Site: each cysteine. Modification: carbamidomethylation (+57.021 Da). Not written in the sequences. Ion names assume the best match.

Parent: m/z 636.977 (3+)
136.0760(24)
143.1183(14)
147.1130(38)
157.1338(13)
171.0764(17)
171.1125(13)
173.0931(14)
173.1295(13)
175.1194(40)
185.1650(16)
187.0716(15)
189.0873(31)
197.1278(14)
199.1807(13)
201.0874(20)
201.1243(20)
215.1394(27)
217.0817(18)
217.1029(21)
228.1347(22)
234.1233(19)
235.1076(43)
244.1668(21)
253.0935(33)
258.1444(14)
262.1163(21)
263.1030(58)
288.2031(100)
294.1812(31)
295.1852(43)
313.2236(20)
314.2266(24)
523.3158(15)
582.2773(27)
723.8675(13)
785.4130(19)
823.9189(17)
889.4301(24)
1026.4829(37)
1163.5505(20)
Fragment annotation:
175.1194  y1 +R
288.2031  y2 +L
889.4301  y7
1026.4829  y8 +H
1163.5505  y9 +H
582.2773  y9(2+)
723.8675  y12(2+) +VAL
823.9189  y14(2+) +AE
263.1030  b2 +FD
235.1076  a2
Peptide call: FDAEVALHHEEVEDLR, 0.90
Modified residues: none | Matched intensity: 38% | Bonds covered: 7 of 15 | From protein: Paramyosin (unc-15, P10567) | Observed mass: 1907.909 Da

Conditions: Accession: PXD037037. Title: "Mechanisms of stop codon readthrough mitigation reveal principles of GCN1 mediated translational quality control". Organisms in this study: Caenorhabditis elegans and Homo sapiens. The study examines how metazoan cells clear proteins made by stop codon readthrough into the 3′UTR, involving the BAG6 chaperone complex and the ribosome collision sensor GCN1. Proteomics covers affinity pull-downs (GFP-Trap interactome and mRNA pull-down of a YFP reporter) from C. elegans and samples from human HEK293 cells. The protease used was trypsin. Run on Q Exactive HF, fragmented with HCD.